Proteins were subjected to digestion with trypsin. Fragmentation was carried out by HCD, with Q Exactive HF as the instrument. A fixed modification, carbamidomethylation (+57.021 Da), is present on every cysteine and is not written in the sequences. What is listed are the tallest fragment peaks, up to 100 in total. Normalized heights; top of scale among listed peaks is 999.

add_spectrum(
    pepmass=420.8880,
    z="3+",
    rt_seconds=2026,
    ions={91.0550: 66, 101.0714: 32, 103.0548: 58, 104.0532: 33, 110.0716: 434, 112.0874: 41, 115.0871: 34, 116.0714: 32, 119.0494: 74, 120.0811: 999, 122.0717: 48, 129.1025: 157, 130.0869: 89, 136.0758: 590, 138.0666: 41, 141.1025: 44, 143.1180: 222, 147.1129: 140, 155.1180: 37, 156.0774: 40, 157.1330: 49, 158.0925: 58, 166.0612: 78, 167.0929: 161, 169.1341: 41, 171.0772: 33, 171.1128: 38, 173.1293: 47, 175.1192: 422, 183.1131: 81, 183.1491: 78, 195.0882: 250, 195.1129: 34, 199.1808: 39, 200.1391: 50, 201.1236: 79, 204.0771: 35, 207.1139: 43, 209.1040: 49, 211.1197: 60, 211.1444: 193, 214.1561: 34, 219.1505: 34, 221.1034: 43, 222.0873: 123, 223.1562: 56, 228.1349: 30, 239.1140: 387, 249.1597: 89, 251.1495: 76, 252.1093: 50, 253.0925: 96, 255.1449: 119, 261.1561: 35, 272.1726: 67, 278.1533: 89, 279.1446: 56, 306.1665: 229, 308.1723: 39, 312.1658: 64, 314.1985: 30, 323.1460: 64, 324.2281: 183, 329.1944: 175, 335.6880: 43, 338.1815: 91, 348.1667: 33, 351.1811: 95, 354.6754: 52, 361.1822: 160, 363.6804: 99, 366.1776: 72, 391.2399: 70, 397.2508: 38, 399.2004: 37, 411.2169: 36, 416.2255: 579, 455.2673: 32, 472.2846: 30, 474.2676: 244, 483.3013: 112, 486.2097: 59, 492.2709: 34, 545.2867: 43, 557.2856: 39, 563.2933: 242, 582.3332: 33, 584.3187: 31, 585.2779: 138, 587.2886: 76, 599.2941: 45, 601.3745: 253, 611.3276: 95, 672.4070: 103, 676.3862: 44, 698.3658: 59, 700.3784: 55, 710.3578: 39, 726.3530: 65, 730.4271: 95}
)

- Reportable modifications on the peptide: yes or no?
  Modifications to report: none.

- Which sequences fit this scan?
  VNHAYLFSGPR (very strong, 99%)

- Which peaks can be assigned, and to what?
  110.0716	imm H
112.0874	imm R-17
120.0811	imm F
136.0758	imm Y
158.0925	y(1)-17
175.1192	y(1)
255.1449	y(2)-17
272.1726	y(2)
312.1658	y(3)-17
323.1460	int. NHA
329.1944	y(3)
351.1811	b(3)
399.2004	y(4)-17
411.2169	y(7)-18^2
416.2255	y(4)
486.2097	int. NHAY
545.2867	y(5)-18
557.2856	a(5)
563.2933	y(5)
585.2779	b(5)
676.3862	y(6)
698.3658	b(6)

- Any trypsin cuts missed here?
  No, none.

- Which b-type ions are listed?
  b3, b5 and b6.

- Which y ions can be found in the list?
  y1, y2, y3, y4, y5 and y6.